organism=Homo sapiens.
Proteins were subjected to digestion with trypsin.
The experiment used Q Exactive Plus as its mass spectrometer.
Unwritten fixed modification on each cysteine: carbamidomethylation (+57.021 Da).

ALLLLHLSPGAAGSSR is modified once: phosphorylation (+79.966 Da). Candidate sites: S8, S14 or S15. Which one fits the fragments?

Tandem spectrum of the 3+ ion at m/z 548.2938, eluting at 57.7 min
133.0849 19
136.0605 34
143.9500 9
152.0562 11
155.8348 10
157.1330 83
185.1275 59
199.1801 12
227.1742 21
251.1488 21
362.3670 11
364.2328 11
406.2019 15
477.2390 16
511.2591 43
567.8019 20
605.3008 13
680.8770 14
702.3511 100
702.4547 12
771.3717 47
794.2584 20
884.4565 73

The modification sits at S8, so the peptide is ALLLLHLS[Phospho]PGAAGSSR. The ions y4 at 406.2019, y5 at 477.2390 and y8 at 702.3511 fit S8 and not S14. Evidence: y4 at 406.2019, y5 at 477.2390 and y8 at 702.3511. Fits S8. Does not fit S15.

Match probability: 0.99
Explained peaks: 702.3511: y8 | 157.1330: a2 | 884.4565: y10-H3PO4 | 185.1275: b2 | 771.3717: y9-H3PO4 | 511.2591: y11-H3PO4^2 | 227.1742: internal LL | 251.1488: internal LH | 567.8019: y12-H3PO4^2 | 477.2390: y5 | 406.2019: y4 | 605.3008: y7 | 199.1801: internal LL-CO | 364.2328: internal LLH